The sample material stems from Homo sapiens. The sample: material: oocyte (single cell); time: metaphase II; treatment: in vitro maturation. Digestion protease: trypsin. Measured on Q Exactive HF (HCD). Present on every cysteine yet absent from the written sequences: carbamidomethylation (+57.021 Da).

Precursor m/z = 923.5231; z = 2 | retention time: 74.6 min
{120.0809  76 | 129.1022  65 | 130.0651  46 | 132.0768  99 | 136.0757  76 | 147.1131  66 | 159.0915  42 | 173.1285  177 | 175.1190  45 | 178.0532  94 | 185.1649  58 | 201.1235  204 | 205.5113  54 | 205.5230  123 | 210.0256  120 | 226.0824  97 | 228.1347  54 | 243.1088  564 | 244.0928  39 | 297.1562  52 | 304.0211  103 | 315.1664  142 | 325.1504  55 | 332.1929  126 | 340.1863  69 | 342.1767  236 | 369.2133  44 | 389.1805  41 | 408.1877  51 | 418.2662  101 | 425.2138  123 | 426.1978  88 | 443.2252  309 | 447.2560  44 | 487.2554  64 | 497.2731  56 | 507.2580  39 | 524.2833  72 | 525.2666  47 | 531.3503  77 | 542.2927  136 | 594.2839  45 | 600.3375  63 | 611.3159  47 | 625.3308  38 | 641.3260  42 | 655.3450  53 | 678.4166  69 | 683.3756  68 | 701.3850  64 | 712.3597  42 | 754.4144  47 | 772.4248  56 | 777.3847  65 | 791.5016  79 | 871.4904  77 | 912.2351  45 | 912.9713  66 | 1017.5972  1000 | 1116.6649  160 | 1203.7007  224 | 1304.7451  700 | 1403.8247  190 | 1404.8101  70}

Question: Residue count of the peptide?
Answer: 17 residues long.

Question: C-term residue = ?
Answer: Lysine (K).

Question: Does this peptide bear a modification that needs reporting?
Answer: Nope.

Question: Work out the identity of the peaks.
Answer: {"y1": 147.1131, "y4": 418.2662, "y5": 531.3503, "y6": 678.4166, "y7": 791.5016, "y9": 1017.5972, "y10": 1116.6649, "y11": 1203.7007, "y12": 1304.7451, "y13": 1403.8247, "b2": 201.1235, "b3": 315.1664, "b4": 443.2252, "b5": 542.2927, "y1-H2O": 129.1022, "b3-H2O": 297.1562, "b4-H2O": 425.2138, "b4-NH3": 426.1978, "b5-H2O": 524.2833, "b5-NH3": 525.2666, "b6-H2O": 625.3308, "b7-H2O": 712.3597, "a2": 173.1285, "int(QV)": 228.1347, "int(NQ)": 243.1088, "int(PEL)": 340.1863, "int(VNQ)": 342.1767, "int(PELF)": 487.2554, "int(PELFL)": 600.3375, "int(PELFLT)": 701.3850, "imm(F)": 120.0809}

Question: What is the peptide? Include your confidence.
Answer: TVNQVTSVPELFLTAVK [very strong]

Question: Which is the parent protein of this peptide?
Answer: Presequence protease, mitochondrial (PITRM1, Q5JRX3), residues 50 to 66.

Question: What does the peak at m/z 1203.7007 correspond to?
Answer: m/z 1203.7007 is due to y11, that is, the last 11 residues (SVPELFLTAVK), charge 1+.

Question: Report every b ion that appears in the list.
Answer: b2, b3, b4 and b5.